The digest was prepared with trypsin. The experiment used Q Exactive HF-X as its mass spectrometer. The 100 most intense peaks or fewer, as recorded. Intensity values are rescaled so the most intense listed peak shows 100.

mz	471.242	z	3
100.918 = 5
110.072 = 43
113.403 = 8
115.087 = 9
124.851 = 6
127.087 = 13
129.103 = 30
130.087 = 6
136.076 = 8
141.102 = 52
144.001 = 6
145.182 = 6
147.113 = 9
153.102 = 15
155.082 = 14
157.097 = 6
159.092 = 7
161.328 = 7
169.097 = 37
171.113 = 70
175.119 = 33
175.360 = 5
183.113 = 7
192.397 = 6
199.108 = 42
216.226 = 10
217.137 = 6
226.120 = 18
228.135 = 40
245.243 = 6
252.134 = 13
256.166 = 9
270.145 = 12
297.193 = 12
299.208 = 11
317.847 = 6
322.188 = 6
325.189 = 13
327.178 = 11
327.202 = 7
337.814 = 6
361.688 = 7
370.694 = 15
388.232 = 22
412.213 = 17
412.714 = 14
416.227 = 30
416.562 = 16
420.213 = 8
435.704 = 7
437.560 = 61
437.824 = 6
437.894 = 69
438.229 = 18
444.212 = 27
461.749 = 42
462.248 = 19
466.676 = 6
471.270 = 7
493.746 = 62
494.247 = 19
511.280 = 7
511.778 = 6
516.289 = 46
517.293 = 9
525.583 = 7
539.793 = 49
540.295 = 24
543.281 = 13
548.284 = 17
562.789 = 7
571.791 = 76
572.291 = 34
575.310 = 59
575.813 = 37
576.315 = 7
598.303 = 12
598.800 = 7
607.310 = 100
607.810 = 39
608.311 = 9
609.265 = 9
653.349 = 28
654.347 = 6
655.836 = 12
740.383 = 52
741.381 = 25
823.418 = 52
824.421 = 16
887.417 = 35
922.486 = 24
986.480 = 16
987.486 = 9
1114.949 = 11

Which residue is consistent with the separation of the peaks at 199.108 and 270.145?
The separation is 71.037, consistent with alanine (A) at residue mass 71.037.

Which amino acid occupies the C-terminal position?
Arginine [R].

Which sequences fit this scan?
1) TPAGVVM[Oxidation]SHQNVR, very strong, 99%

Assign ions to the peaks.
175.119: y1, 388.232: y3, 516.289: y4, 653.349: y5, 327.178: y5(2+), 740.383: y6, 370.694: y6(2+), 887.417: y7, 444.212: y7(2+), 986.480: y8, 493.746: y8(2+), 543.281: y9(2+), 571.791: y10(2+), 607.310: y11(2+), 655.836: y12(2+), 437.560: y12(3+), 199.108: b2, 270.145: b3, 361.688: y6-H2O(2+), 823.418: y7-CH4SO, 412.213: y7-CH4SO(2+), 922.486: y8-CH4SO, 461.749: y8-CH4SO(2+), 511.280: y9-CH4SO(2+), 539.793: y10-CH4SO(2+), 562.789: y10-H2O(2+), 575.310: y11-CH4SO(2+), 598.303: y11-H2O(2+), 252.134: b3-H2O, 171.113: a2, 129.103: int GV-CO, 141.102: int PA-CO, 157.097: int GV, 169.097: int PA, 226.120: int PAG, 228.135: int AGV, 256.166: int GVV, 325.189: int PAGV, 327.202: int AGVV, 110.072: immonium H, 412.714: y7-CH4SO(2+) iso1, 437.894: y12(3+) iso1, 438.229: y12(3+) iso2, 462.248: y8-CH4SO(2+) iso1, 494.247: y8(2+) iso1, 511.778: y9-CH4SO(2+) iso1, 517.293: y4 iso1, 540.295: y10-CH4SO(2+) iso1, 572.291: y10(2+) iso1, 575.813: y11-CH4SO(2+) iso1, 576.315: y11-CH4SO(2+) iso2, 598.800: y11-H2O(2+) iso1, 607.810: y11(2+) iso1, 608.311: y11(2+) iso2, 654.347: y5 iso1, 741.381: y6 iso1, 824.421: y7-CH4SO iso1, 987.486: y8 iso1